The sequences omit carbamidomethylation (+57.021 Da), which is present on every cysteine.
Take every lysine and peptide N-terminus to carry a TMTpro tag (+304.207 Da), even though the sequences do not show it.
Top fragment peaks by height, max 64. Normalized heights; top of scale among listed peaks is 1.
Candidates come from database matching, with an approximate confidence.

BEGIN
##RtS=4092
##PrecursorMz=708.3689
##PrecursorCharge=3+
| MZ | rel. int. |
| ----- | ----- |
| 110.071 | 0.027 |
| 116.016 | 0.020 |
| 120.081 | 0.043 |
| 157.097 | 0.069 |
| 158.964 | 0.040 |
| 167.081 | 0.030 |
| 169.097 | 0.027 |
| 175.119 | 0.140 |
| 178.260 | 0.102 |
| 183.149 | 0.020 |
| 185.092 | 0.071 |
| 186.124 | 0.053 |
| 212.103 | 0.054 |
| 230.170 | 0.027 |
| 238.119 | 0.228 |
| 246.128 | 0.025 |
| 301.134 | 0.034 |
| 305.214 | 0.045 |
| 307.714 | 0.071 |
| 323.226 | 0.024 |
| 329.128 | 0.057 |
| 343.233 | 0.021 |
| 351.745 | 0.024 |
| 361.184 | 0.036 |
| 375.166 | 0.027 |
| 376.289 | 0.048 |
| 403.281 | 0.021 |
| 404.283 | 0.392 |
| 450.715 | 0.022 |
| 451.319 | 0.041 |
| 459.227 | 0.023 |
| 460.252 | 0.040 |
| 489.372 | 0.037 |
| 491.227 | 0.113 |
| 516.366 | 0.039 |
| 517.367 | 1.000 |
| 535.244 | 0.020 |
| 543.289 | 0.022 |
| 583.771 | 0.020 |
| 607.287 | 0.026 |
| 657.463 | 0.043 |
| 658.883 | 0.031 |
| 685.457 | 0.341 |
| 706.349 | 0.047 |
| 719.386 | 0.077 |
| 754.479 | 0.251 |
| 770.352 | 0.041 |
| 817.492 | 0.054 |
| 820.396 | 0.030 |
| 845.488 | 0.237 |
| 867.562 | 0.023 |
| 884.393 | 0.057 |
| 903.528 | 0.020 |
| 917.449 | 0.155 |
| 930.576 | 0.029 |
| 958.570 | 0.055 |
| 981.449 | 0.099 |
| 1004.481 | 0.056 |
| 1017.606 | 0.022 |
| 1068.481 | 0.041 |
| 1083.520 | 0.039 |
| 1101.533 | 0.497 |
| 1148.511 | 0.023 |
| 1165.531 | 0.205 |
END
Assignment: VIPACLPSPNYM(ox)VADR (high, 99%)
Mods: oxidation on M12
Calculated mass: 2122.0876 Da
Mass error: -1.3 ppm
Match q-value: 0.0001
From protein: Plasminogen (Plg, P20918)
Location: 683-698
Neutral mass: 2122.085 Da
Order not shown by the fragments: P3-A4, A14-D15
Ions assigned: 175.119 = y1, 361.184 = y3, 460.252 = y4, 607.287 = y5, 770.352 = y6, 884.393 = y7, 981.449 = y8, 491.227 = y8++, 1068.481 = y9, 1165.531 = y10, 404.283 = b1, 517.367 = b2, 685.457 = b4, 845.488 = b5, 958.570 = b6, 543.289 = y5-CH4SO, 706.349 = y6-CH4SO, 820.396 = y7-CH4SO, 917.449 = y8-CH4SO, 459.227 = y8-CH4SO++, 1004.481 = y9-CH4SO, 1101.533 = y10-CH4SO, 1148.511 = y10-NH3, 376.289 = a1, 489.372 = a2, 657.463 = a4, 817.492 = a5, 930.576 = a6, 157.097 = internal PS-CO, 167.081 = internal PS-H2O, 169.097 = internal PA, 185.092 = internal PS, 212.103 = internal PN, 329.128 = internal PAC, 375.166 = internal PNY, 305.214 = whole tag

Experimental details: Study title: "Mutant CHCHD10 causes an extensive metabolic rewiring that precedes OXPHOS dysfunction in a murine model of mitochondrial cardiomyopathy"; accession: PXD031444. The sample was prepared from Mus musculus. The sample: material: heart. The proteins were cleaved with trypsin. MS2 spectra: HCD, acquired on Orbitrap Fusion Lumos.